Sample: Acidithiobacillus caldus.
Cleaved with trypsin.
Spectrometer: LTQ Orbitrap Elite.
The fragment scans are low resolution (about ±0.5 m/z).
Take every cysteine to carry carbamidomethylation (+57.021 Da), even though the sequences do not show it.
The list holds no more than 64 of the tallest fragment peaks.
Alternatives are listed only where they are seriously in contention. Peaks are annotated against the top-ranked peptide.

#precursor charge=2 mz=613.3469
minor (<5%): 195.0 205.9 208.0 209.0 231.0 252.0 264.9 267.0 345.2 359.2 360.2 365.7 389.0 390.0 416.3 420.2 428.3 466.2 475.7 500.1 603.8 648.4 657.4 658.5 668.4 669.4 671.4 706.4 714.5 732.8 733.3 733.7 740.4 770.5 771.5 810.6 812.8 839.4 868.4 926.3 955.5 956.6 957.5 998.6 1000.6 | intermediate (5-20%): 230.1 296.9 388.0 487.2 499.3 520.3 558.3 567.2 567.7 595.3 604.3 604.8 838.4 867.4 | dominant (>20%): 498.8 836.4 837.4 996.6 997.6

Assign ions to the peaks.
996.6: y10; 498.8: y10^2; 997.6: y10 M+1; 604.3: prec-H2O^2; 230.1: b2; 558.3: y6; 867.4: b9; 487.2: y5; 416.3: y4; 657.4: y7; 868.4: b9 M+1; 668.4: b6; 770.5: y8; 359.2: y3; 658.5: y7 M+1

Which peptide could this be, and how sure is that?
  TQPELVAAGLAR, confident

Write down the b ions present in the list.
b2, b6 and b9.

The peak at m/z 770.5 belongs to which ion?
The ion y8 gives the peak at m/z 770.5; it corresponds to the last 8 residues (LVAAGLAR), charge 1+.